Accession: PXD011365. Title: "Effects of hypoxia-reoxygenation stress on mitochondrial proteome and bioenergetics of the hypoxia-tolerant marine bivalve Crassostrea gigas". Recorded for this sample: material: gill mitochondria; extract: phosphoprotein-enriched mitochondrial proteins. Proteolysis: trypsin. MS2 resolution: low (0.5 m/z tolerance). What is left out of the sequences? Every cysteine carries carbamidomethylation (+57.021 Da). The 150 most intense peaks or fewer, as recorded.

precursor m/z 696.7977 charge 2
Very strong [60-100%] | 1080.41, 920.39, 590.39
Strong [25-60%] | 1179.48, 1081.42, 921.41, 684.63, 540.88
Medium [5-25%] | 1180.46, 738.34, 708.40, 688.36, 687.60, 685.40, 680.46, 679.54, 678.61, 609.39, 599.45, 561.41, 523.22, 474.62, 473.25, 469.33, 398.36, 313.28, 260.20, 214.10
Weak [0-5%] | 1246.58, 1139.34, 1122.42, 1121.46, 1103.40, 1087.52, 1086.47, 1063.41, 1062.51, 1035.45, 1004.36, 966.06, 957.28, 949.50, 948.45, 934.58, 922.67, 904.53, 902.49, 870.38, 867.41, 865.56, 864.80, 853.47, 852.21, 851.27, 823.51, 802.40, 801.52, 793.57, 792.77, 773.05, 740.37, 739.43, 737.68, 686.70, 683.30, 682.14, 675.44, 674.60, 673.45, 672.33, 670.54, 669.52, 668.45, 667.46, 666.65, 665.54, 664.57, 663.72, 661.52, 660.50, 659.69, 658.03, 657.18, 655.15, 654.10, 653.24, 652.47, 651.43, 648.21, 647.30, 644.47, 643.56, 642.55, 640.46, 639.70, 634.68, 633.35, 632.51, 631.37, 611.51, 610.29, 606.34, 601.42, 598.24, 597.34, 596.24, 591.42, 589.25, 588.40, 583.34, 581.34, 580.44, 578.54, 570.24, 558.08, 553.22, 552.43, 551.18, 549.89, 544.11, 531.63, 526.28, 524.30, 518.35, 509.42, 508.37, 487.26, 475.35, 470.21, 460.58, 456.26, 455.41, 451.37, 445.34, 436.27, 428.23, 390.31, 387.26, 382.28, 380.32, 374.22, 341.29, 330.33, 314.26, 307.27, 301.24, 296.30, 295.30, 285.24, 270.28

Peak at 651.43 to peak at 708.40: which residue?
The peaks are 56.97 apart, matching glycine (G) with residue mass 57.02.

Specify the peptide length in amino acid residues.
Number of residues: 12.

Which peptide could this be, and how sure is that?
NVVCPDGQSECK, probability 99%

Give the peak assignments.
214.10,b2
285.24,a3
307.27,y2
313.28,b3
436.27,y3
456.26,b4-NH3
473.25,b4
523.22,y4
524.30,y4 isotope
540.88,y9++
570.24,b5
590.39,y10++
651.43,y5
687.60,precursor-H2O++
708.40,y6
870.38,b8
920.39,y8
921.41,y8 isotope
1063.41,y9-NH3
1080.41,y9
1081.42,y9 isotope
1086.47,b10
1087.52,b10 isotope
1179.48,y10
1180.46,y10 isotope

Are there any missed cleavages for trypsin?
Missed sites: 0.

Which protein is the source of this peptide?
Granulins domain-containing protein (A0A8W8MQI2), residues 179 to 190; it is shared, with other genes numbering 2.